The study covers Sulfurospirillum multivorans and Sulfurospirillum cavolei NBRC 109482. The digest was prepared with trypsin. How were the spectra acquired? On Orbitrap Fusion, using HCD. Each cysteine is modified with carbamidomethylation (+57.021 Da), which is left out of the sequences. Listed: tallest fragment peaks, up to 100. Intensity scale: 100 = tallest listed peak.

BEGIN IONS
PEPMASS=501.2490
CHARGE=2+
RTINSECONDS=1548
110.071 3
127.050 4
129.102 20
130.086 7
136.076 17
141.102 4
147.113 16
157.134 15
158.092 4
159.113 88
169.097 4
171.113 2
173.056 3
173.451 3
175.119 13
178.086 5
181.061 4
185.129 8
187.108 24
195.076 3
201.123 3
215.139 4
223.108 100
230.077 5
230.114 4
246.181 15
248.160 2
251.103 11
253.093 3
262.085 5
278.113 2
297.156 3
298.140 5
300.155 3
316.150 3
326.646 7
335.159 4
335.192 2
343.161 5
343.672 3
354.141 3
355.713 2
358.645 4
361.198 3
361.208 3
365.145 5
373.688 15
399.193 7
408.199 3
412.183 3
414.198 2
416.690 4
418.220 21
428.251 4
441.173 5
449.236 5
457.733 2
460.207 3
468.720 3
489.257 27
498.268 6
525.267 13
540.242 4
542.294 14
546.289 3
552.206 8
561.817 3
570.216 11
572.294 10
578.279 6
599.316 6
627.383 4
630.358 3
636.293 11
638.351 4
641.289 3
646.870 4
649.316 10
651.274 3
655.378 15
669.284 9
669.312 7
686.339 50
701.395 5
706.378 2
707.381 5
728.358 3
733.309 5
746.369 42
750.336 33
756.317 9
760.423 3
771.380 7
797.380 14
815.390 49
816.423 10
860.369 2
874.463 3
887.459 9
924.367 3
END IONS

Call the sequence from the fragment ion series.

Taking the precursor at m/z 501.2490 with its charge of 2+, we get a neutral mass of 1000.483 Da.

In the y series, reading runs from the C-terminus and begins at water plus a proton (19.018):
y1 147.113: +128.095 = K
y2 246.181: +99.068 = V
y3 361.208: +115.027 = D
y4 498.268: +137.060 = H
y5 599.316: +101.048 = T
y7 815.390: +216.074 = a gap that fits D + T, or E + S (order open)
Final y -> MH+: 186.10 = a gap that fits S + V (order open)

b ladder from the N-terminus, baseline proton = 1.007:
b2 187.108: +186.101 = a gap that fits S + V (order open)
b3 316.150: +129.042 = E
b? 641.289: +325.139 = a gap of unknown composition
b? 756.317: +115.028 = D
Gap from the last b ion to MH+ - H2O: 227.16 = a gap that fits K + V (order open)

From b 316.150, y 599.316 and the neutral mass: 87.03 = S

Partial sequence: <gap 186.101>ESTHDVK.

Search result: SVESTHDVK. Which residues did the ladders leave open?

SV accounts for the 186.101 gap (calc. 186.100).
Total: 1000.483 Da calculated, 1000.483 Da from the precursor.

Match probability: 0.99
Peaks accounted for:
- 147.113: y1 +K
- 246.181: y2 +V
- 361.208: y3 +D
- 498.268: y4 +H
- 599.316: y5 +T
- 815.390: y7 +ES
- 408.199: y7²⁺
- 457.733: y8²⁺ +V
- 187.108: b2 +SV
- 316.150: b3 +E
- 641.289: b6 +STH
- 756.317: b7 +D
- 129.102: y1-H2O
- 130.086: y1-NH3
- 797.380: y7-H2O
- 399.193: y7-H2O²⁺
- 169.097: b2-H2O
- 298.140: b3-H2O
- 159.113: a2
- 354.141: int. THD
- 441.173: int. STHD
- 110.071: Imm-H